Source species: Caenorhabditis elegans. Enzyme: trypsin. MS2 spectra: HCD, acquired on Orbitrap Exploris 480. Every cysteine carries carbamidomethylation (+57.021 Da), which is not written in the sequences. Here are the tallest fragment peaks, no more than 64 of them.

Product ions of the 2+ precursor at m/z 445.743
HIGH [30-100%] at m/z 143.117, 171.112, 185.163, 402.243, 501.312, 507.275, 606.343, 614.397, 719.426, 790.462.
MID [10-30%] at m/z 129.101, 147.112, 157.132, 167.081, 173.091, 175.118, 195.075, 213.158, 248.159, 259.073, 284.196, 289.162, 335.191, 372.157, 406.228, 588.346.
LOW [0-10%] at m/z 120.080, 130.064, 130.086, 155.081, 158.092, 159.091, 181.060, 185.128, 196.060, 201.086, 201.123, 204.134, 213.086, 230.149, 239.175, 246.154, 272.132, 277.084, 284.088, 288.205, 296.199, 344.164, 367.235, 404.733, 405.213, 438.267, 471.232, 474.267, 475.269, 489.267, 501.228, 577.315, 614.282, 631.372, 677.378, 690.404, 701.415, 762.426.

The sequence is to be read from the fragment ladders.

Precursor m/z = 445.743, charge = 2+, neutral mass = 889.471 Da.

Reading the y ions from the C-terminus, with water plus a proton (19.018) as the start:
y1 175.118: +156.100 = R
y2 289.162: +114.044 = N
y3 402.243: +113.081 = L/I
y4 501.312: +99.069 = V
y5 614.397: +113.085 = L/I
MH+ minus the last y ion: 276.08 = tentatively E + M(+15.99), order unknown

Putting the steps together: <gap 276.08>LVLNR. This is not a full sequence. Leu and Ile weigh the same, so both are written L.

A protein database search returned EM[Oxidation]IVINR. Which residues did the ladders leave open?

276.08 = EM[Oxidation] (calculated 276.078)
The peptide's calculated mass is 889.469 Da.

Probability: 0.99
Fragment assignments:
* 158.092 = y1-NH3
* 175.118 = y1
* 213.086 = b2-CH4SO
* 259.073 = b2-H2O
* 272.132 = y2-NH3
* 277.084 = b2
* 289.162 = y2
* 372.157 = b3-H2O
* 402.243 = y3
* 471.232 = b4-H2O
* 501.312 = y4
* 614.397 = y5